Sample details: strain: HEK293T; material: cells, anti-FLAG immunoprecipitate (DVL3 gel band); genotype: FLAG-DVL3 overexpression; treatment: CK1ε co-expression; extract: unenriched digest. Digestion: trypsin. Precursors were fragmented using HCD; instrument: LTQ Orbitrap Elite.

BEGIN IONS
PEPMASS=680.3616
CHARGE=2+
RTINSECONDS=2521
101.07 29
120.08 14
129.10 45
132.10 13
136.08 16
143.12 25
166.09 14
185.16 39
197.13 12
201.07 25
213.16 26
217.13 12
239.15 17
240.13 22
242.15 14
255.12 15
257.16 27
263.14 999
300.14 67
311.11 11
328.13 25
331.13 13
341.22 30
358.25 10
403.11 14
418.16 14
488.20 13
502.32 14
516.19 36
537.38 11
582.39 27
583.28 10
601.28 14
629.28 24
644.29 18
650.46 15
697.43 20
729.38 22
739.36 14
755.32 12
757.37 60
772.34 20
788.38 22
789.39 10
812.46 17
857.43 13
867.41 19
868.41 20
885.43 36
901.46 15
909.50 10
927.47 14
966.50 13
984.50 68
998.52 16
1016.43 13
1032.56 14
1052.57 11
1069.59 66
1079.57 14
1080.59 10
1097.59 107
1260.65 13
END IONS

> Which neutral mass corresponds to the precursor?
1358.709 Da, the result of (m/z minus 1.00728) times 2.

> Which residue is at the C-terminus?
F, phenylalanine.

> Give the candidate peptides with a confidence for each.
VLQKLDDDGLPF, 99%

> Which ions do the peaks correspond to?
101.07 (immonium Q); 120.08 (immonium F); 166.09 (y(1)+); 185.16 (a(2)+); 213.16 (b(2)+); 242.15 (int(LQ)); 257.16 (int(QK)); 263.14 (y(2)+); 341.22 (b(3)+); 403.11 (int(DDDG)); 582.39 (b(5)+); 697.43 (b(6)+); 812.46 (b(7)+); 927.47 (b(8)+); 984.50 (b(9)+); 1069.59 (a(10)+); 1079.57 (b(10)-H2O+); 1097.59 (b(10)+); 1260.65 (y(11)+)